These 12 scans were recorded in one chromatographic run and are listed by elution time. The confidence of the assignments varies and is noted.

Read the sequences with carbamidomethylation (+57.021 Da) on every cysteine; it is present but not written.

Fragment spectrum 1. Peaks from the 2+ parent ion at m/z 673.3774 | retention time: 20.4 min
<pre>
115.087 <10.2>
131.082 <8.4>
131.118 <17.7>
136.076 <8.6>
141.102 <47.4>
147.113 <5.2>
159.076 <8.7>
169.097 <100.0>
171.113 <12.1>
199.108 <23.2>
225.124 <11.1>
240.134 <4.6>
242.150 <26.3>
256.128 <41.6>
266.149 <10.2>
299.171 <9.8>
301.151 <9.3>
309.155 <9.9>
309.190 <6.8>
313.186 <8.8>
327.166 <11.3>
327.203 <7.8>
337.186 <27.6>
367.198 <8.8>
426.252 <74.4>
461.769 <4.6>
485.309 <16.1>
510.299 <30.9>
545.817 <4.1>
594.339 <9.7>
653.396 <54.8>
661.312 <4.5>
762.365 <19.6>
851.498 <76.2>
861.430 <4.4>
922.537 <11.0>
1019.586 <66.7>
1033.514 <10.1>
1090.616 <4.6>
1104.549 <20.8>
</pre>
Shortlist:
1. SAPAPAPTPAPVAAK: 0.99
What each peak is:
131.082: a2
141.102: internal AP-CO
147.113: y1
159.076: b2
169.097: internal AP
171.113: internal VA
199.108: internal PT
240.134: internal APA
256.128: b3
266.149: internal PAP
299.171: a4
309.155: b4-H2O
327.166: b4
327.203: y7++
337.186: internal APAP
367.198: internal PAPT
426.252: y9++
461.769: y10++
485.309: y5
510.299: y11++
545.817: y12++
594.339: y13++
653.396: y7
851.498: y9
922.537: y10
1019.586: y11
1090.616: y12
Likely interfering peptide: LQATAVTAADDAAK (2+, m/z 673.35): b2 242.150, b3 313.186, y7 661.312, y8 762.365, y9 861.430, y11 1033.514, y12 1104.549

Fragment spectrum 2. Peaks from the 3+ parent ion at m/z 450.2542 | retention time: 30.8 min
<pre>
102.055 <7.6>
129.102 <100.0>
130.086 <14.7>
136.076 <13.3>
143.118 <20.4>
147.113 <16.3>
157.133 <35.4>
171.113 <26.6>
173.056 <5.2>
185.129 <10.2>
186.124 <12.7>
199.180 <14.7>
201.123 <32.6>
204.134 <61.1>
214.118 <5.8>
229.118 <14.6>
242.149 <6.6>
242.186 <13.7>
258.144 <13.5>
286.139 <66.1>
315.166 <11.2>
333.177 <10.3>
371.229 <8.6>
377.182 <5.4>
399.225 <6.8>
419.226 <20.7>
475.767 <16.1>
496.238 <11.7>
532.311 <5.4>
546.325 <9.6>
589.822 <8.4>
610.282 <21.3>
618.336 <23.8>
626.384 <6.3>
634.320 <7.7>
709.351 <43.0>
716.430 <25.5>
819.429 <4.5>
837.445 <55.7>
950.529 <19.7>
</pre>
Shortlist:
1. LGDIIKVNYEGK: 0.99
What each peak is:
102.055: imm. E
129.102: y1-H2O
130.086: y1-NH3
136.076: imm. Y
143.118: a2
147.113: y1
171.113: b2
173.056: internal GD
186.124: y2-H2O
201.123: internal DI-CO
204.134: y2
214.118: internal VN
229.118: internal DI
242.186: internal IK
258.144: a3
286.139: b3
315.166: y3-H2O
333.177: y3
371.229: a4
377.182: internal VNY
399.225: b4
419.226: y7++
475.767: y8++
496.238: y4
532.311: y9++
589.822: y10++
610.282: y5
618.336: y11++
709.351: y6
819.429: y7-H2O
837.445: y7
950.529: y8

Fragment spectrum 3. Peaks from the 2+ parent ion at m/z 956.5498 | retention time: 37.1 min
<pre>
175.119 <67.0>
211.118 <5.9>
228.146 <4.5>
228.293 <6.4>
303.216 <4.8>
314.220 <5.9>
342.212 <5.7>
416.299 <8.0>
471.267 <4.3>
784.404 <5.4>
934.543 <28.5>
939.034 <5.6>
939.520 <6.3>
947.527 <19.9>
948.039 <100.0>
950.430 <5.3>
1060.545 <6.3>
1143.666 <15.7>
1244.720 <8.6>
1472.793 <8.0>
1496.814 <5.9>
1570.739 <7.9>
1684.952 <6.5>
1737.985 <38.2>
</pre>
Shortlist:
1. ARLNGGVTPLTLSSELKR: 0.90
What each peak is:
175.119: y1
211.118: b2-NH3
228.146: b2
303.216: y2
416.299: y3
948.039: precursor-NH3++
1143.666: y10
1244.720: y11
1496.814: b15
1684.952: y16
1737.985: b17

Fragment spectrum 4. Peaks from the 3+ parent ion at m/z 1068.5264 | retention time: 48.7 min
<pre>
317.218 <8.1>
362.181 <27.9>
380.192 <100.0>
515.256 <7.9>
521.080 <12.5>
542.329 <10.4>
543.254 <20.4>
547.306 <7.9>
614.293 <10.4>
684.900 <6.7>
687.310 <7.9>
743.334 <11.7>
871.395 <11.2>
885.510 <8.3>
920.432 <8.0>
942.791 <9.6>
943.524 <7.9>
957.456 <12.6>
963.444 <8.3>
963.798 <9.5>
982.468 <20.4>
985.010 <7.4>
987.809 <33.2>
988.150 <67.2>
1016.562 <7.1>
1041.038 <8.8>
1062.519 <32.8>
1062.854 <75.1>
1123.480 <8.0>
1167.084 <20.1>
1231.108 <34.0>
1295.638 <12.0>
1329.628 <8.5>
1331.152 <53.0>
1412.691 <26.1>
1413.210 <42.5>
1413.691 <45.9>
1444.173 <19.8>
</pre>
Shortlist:
1. EIHYAEGAHDLHMESDAVRVPWLTEVAK: 0.90
What each peak is:
317.218: y3
362.181: b3-H2O
380.192: b3
515.256: a4
543.254: b4
547.306: y5
614.293: b5
684.900: y12++
687.310: b12++
743.334: b6
871.395: b8
943.524: y8
987.809: y26+++
988.150: y26+++ isotope
1041.038: y18++
1062.519: precursor-H2O+++
1062.854: precursor-NH3+++
1123.480: b10
1167.084: y20++
1231.108: y22++
1295.638: y23++
1331.152: y24++
1412.691: y25++
1444.173: b25++

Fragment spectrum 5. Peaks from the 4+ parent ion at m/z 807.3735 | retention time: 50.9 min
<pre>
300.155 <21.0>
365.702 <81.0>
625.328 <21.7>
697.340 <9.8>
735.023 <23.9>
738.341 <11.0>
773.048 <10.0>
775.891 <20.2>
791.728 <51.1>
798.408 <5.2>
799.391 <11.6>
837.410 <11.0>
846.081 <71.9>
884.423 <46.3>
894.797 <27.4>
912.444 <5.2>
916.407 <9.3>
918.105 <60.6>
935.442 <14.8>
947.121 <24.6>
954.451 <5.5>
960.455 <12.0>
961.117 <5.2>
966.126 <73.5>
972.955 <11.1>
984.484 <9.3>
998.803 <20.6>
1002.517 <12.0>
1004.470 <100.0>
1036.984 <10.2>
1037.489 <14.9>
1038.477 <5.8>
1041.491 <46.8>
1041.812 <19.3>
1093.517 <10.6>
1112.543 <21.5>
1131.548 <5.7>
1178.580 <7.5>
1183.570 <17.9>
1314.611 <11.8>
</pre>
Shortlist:
1. NTDGSTDYGILQINSRWWCNDGRTPGSR: 0.90
What each peak is:
365.702: y7++
697.340: y17+++
735.023: y18+++
791.728: y20+++
846.081: y21+++
884.423: y22+++
916.407: y15-NH3++
918.105: y23+++
947.121: y24+++
966.126: y25+++
972.955: y16-NH3++
1004.470: y26+++
1036.984: y17-NH3++
1037.489: y17-NH3++ isotope
1093.517: y18-NH3++
1178.580: y20-NH3++

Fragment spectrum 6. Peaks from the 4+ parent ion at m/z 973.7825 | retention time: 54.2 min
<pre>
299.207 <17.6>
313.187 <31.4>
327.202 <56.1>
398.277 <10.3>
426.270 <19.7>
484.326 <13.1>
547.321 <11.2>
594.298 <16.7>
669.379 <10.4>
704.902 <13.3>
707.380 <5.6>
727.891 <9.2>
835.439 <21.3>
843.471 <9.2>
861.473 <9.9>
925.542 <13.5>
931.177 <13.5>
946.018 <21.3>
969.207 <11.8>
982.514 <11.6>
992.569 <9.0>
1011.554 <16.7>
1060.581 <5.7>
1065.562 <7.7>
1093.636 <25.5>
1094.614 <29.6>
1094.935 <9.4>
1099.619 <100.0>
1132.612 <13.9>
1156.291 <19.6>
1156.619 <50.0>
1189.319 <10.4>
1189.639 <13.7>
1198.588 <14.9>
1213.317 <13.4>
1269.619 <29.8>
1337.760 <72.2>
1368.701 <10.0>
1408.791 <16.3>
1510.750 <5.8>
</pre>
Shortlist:
1. AIAAVADTFGALPARPGDPPLPGAEKAPFPAPSKEPVIR: 0.90
What each peak is:
299.207: a4
313.187: internal PSK
327.202: b4
398.277: a5
426.270: b5
484.326: y4
547.321: y10++
594.298: internal PARPGD
669.379: y12++
704.902: y13++
925.542: y8
931.177: y27+++
946.018: y18++
992.569: y29+++
1011.554: y30+++
1060.581: y31+++
1093.636: y10
1099.619: y21++
1132.612: y33+++
1156.291: y34+++
1156.619: y34+++ isotope
1189.319: y35+++
1337.760: y12
1408.791: y13

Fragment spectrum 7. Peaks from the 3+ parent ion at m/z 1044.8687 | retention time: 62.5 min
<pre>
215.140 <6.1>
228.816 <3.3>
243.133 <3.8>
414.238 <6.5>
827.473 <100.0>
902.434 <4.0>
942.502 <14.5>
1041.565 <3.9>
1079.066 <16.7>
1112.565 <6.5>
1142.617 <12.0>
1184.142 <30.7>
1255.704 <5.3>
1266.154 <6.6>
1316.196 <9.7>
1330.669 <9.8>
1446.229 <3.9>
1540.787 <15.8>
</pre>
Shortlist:
1. LEDGSTYPIPGRLEFSDITVDPGTGAVGLR: 0.90
What each peak is:
215.140: a2
243.133: b2
414.238: y9++
827.473: y9
942.502: y10
1041.565: y11
1079.066: y21++
1142.617: y12
1184.142: y23++
1255.704: y13
1316.196: y25++

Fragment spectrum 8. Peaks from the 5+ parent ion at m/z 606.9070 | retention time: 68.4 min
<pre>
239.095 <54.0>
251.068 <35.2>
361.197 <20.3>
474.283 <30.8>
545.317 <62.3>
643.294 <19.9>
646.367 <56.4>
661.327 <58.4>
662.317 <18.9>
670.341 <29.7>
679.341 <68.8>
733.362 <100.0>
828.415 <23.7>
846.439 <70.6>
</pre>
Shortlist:
1. KGM[+15.9949]DTLALPMVANFPAPPTEEASTAIWR: 0.90
What each peak is:
361.197: y2
474.283: y3
545.317: y4
646.367: y5
662.317: b6
670.341: y12-H2O++
679.341: y12++
733.362: b7
846.439: b8

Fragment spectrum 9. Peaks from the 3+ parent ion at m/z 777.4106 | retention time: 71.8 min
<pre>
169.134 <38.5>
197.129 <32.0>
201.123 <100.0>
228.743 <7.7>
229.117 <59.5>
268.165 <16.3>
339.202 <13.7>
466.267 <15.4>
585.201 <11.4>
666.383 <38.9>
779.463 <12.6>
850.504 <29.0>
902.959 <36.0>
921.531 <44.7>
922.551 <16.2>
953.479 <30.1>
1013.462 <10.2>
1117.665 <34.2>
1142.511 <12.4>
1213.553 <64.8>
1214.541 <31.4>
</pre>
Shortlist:
1. DLSSLLSHCEAPVAALTVTAFK: 0.90
What each peak is:
169.134: internal PV-CO
197.129: internal PV
201.123: a2
229.117: b2
268.165: internal APV
339.202: internal APVA
466.267: y4
666.383: y6
779.463: y7
850.504: y8
921.531: y9
1013.462: b9
1117.665: y11
1142.511: b10
1213.553: b11

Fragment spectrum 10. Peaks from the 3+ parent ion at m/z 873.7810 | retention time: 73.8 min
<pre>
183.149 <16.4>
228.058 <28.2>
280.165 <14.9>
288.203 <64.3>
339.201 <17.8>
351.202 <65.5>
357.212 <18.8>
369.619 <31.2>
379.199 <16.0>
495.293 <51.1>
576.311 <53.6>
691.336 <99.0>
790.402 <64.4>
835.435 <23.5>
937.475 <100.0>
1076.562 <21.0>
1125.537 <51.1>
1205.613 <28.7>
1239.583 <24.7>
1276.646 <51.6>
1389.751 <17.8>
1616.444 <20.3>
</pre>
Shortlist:
1. QGPIVPFIAETGGLNGMFVDTTAQR: 0.90
What each peak is:
379.199: b4-NH3
495.293: b5
576.311: y5
691.336: y6
790.402: y7
937.475: y8
1125.537: y10
1239.583: y11

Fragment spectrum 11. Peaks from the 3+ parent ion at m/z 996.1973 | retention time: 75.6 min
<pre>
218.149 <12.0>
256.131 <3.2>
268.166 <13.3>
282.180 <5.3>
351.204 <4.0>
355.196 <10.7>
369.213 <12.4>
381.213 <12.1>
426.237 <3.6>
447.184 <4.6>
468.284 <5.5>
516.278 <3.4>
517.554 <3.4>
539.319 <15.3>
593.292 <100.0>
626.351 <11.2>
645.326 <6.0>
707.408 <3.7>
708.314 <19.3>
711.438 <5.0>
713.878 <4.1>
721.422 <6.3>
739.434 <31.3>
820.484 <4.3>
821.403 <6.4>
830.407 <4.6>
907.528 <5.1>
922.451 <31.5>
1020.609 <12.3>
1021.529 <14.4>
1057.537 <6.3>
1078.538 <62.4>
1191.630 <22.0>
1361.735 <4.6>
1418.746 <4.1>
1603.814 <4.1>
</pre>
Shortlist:
1. LSPAVTGLPAIYAEGQGGLLGVTLDPDYAK: 0.99
What each peak is:
218.149: y2
256.131: internal SPA
268.166: internal PAV
282.180: internal LPA
351.204: b4-H2O
355.196: internal SPAV
369.213: b4
381.213: y3
426.237: internal PAVTG
447.184: internal PDYA
468.284: b5
516.278: internal PAIYA
539.319: internal PAVTGL
593.292: y5
626.351: b7
645.326: internal PAIYAE
708.314: y6
711.438: a8
721.422: b8-H2O
739.434: b8
821.403: y7
907.528: b10
922.451: y8
1020.609: b11
1021.529: y9
1078.538: y10
1191.630: y11
1361.735: y13
1418.746: y14
1603.814: y16

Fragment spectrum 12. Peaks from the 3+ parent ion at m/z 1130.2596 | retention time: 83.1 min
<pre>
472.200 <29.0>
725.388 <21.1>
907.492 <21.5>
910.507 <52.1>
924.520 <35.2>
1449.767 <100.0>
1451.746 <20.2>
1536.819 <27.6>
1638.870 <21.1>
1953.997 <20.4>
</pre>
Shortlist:
1. TPSLANQLVGTLGDGEVVTSPSQNLAAFDLFVK: 0.60
What each peak is:
725.388: y13++
907.492: b9-NH3
910.507: y8
924.520: b9
1449.767: y13
1451.746: y28-NH3++
1536.819: y14

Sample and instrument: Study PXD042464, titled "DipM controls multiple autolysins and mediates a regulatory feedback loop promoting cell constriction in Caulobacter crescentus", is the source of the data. Taxonomy: Caulobacter vibrioides. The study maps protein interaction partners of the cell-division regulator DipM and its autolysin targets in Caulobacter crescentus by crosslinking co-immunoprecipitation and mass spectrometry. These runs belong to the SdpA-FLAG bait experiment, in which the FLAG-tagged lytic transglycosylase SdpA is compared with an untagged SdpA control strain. Sample conditions: strain: NA1000 derivative; material: cells; extract: anti-FLAG co-immunoprecipitation after formaldehyde crosslinking. Enzyme used for proteolysis: trypsin. MS/MS on Q Exactive Plus, fragmentation by HCD.